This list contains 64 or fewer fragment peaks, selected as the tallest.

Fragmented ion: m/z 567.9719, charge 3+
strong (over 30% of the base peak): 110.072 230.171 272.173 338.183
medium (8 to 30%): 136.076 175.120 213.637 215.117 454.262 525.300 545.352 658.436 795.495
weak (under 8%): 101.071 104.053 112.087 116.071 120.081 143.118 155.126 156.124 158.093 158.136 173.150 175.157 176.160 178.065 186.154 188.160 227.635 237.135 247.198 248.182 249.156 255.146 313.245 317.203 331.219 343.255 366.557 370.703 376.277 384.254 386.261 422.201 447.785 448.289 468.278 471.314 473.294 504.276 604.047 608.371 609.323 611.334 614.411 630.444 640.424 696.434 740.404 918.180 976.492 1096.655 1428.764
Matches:
  [+229.1629]-LTTLHVYEEDPR, probability 99%
PTMs: a TMT 6/10/11-plex tag on the N-terminus; Precursor error: +0.1 ppm; Matched intensity: 58%; Cleavages seen: 7 of 11; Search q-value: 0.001; Neutral mass: 1700.894 Da
Peak assignments:
m/z 110.072: Imm-H
m/z 112.087: Imm-R-NH3
m/z 136.076: Imm-Y
m/z 158.093: y1-NH3
m/z 175.120: y1
m/z 230.171: cleaved tag
m/z 237.135: int HV
m/z 255.146: y2-NH3
m/z 272.173: y2
m/z 343.255: b1
m/z 447.785: b6 2+
m/z 545.352: b3
m/z 630.444: a4
m/z 640.424: b4-H2O
m/z 658.436: b4
m/z 795.495: b5

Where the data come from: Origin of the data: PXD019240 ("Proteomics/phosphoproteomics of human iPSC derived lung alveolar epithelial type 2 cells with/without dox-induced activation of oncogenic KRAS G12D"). The sample is from Homo sapiens. Sample conditions: strain: iPSC line with NKX2-1 GFP and SFTPC tdTomato reporters; material: iPSC-derived alveolar epithelial type 2 cells; genotype: doxycycline-inducible KRAS G12D in AAVS1; extract: whole proteome; tmt mix: doxycycline vs vehicle. Protease: trypsin. Measured on Q Exactive HF-X. Fragment m/z values are singly charged equivalents where a charge could be assigned, and as recorded otherwise.